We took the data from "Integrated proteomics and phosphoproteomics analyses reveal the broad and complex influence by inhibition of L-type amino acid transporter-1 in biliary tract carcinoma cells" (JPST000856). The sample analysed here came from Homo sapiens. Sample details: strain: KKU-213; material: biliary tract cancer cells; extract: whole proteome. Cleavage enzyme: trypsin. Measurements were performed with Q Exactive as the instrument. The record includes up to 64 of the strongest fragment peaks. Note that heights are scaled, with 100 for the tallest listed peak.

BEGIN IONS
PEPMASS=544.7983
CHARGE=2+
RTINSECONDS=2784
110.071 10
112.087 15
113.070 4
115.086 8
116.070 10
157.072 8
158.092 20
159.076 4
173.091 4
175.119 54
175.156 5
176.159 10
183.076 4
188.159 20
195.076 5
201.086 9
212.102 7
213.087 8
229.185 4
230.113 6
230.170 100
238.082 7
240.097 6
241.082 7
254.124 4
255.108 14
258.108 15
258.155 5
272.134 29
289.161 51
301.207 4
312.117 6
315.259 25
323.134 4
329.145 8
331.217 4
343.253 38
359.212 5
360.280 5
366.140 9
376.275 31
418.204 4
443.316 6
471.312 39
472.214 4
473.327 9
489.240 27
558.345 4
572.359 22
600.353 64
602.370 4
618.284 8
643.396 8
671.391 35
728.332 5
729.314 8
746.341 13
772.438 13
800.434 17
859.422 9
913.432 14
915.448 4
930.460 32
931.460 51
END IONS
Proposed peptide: [+229.1629]-LQEAENR
Probability correct: 99%
Chemical formula: C42[13C]4H78N13[15N]O16
Calculated mass: 1087.5825 Da
Precursor error: -0.4 ppm
Matched intensity: 66%
Protein match: TATA element modulatory factor (TMF1, P82094)
Precursor neutral mass: 1087.582 Da
Order not fixed by the main ion series: none
Peaks accounted for:
175.119 y1
289.161 y2
418.204 y3
489.240 y4
618.284 y5
746.341 y6
343.253 b1
471.312 b2
600.353 b3
671.391 b4
800.434 b5
158.092 y1-NH3
272.134 y2-NH3
472.214 y4-NH3
728.332 y6-H2O
729.314 y6-NH3
315.259 a1
443.316 a2
572.359 a3
643.396 a4
772.438 a5
173.091 int(EA-CO)
183.076 int(EA-H2O)
201.086 int(EA)
230.113 int(QE-CO)
240.097 int(QE-H2O)
258.108 int(QE)
329.145 int(QEA)
112.087 immonium R-NH3
230.170 cleaved tag